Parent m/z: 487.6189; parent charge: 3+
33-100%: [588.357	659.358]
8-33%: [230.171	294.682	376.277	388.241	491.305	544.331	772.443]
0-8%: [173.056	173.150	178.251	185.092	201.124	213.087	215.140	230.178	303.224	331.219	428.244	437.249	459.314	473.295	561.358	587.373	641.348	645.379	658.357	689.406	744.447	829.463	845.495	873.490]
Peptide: [TMT6plex]-TGVGDITPDK[TMT6plex] 99%
Calculated mass: 1459.8288 Da | Precursor error: +4.1 ppm | Share of listed intensity explained: 94% | Bond coverage: 8 of 9 | Organism: Desulfitobacterium hafniense
Assigned peaks: 173.056: internal-GD, 185.092: internal-PD-CO, 213.087: internal-PD, 215.140: internal-IT, 230.171: cleaved tag, 294.682: y3++, 303.224: a1+, 331.219: b1+, 376.277: y1+, 388.241: b2+, 459.314: a3+, 473.295: y2-H2O+, 491.305: y2+, 544.331: b4+, 588.357: y3+, 641.348: b5-H2O+, 659.358: b5+, 689.406: y4+, 744.447: a6+, 772.443: b6+, 845.495: a7+, 873.490: b7+

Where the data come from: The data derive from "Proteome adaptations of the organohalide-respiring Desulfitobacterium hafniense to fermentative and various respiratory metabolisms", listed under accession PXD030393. Organism(s): Desulfitobacterium hafniense DCB-2. Digest: trypsin. Instrument and fragmentation method: Orbitrap Fusion Lumos, HCD.